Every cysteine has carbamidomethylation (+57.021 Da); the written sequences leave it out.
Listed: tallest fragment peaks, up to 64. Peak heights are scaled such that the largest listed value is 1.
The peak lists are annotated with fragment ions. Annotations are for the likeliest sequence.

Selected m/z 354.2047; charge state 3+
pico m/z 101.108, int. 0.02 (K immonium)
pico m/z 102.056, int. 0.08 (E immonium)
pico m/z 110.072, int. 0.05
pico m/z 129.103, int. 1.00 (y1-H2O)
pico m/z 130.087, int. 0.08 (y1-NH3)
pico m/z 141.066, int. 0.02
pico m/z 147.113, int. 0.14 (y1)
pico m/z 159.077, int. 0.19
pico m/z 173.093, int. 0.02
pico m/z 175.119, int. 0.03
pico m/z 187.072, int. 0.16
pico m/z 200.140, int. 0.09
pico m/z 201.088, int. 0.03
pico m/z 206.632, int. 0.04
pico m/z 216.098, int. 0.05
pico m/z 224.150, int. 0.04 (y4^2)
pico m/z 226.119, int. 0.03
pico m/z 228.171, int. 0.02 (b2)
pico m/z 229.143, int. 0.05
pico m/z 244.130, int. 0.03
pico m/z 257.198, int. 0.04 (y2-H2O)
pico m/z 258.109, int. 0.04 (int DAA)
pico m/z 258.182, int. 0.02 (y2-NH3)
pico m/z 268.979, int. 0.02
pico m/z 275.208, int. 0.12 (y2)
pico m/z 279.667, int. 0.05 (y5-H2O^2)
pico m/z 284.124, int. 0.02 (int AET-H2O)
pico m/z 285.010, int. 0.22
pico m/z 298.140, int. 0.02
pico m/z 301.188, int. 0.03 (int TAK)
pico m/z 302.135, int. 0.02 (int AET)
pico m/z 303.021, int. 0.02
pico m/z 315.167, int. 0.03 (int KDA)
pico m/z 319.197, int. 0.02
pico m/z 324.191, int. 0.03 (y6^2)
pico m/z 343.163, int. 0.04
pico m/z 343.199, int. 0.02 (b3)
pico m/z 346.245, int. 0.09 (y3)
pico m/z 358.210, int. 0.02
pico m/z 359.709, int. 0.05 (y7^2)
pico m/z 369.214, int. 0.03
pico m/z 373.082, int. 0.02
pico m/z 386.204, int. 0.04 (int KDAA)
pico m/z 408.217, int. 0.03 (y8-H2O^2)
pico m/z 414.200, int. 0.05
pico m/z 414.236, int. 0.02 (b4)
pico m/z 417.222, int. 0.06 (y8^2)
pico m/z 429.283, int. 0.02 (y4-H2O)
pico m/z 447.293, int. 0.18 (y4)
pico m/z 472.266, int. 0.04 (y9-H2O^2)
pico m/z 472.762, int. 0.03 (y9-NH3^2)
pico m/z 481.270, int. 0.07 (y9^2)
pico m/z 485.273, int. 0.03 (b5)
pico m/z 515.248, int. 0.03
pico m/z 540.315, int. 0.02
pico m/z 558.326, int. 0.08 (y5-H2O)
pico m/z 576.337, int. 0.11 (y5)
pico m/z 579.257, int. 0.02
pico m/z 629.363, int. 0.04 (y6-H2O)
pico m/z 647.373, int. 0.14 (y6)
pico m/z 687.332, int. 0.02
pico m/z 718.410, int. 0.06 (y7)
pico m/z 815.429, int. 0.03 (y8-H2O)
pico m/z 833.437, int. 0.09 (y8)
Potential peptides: {"VKDAAETAKK": "very high, 99%"}
Modified residues: none; Precursor error: -0.1 ppm; Cleavages seen: 9 of 9; Order not fixed by the main ion series: none

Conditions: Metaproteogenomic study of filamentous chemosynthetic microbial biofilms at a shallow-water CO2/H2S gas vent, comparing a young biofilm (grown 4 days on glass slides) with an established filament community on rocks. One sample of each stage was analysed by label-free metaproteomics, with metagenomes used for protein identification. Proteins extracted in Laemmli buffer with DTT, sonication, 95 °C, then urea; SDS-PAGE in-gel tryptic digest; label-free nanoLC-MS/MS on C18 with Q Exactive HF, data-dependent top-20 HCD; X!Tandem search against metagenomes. Experimental condition: organism: microbial mat metagenome (Epsilon- and Gammaproteobacteria); material: filamentous microbial biofilm; setting: shallow-water marine gas vent, about 3 m depth; extract: total protein, Laemmli buffer and urea, in-gel trypsin digest; method: label-free nanoLC-MS/MS, C18, Q Exactive HF, data-dependent acquisition. Digest: trypsin.